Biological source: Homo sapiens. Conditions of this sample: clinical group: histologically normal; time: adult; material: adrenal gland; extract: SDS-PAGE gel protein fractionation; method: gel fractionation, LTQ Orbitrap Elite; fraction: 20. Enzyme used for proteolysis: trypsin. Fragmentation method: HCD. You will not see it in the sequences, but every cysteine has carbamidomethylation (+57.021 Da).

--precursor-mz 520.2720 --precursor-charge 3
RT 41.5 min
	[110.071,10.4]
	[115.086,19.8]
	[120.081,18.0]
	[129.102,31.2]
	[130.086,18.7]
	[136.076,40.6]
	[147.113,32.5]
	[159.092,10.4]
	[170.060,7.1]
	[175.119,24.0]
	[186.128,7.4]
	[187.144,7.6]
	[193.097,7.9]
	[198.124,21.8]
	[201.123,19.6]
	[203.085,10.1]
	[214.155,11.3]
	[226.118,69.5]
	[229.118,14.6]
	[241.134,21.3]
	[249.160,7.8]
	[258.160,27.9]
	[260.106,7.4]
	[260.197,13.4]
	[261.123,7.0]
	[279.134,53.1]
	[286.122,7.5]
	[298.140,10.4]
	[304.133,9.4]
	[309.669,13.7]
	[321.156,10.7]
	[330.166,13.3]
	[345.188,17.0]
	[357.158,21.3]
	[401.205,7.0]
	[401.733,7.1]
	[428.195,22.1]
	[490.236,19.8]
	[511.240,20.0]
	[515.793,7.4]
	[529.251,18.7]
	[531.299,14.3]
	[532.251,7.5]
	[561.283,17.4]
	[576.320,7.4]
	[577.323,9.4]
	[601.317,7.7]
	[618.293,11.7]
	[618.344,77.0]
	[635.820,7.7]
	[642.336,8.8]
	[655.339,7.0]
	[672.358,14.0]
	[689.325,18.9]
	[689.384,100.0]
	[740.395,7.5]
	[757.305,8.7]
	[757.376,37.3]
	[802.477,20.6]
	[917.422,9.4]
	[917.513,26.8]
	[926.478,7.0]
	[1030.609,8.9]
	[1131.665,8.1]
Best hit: PQMATLDIASNNRK
Conf.: 99%
Mods: none
Molecular formula: C64H111N21O22S
Error: +0.5 ppm
Cleavages seen: 10 of 13
Source protein: Steroid 17-alpha-hydroxylase/17,20 lyase (CYP17A1, P05093)
Organism: Homo sapiens
Measured neutral mass: 1557.794 Da
Peak annotations: 147.113 y1, 531.299 y4, 309.669 y5^2+, 345.188 y6^2+, 401.733 y7^2+, 515.793 y9^2+, 226.118 b2, 357.158 b3, 428.195 b4, 529.251 b5, 642.336 b6, 129.102 y1-H2O, 130.086 y1-NH3, 511.240 b5-H2O, 198.124 a2, 286.122 internal MAT-H2O, 304.133 internal MAT, 330.166 internal TLD, 401.205 internal ATLD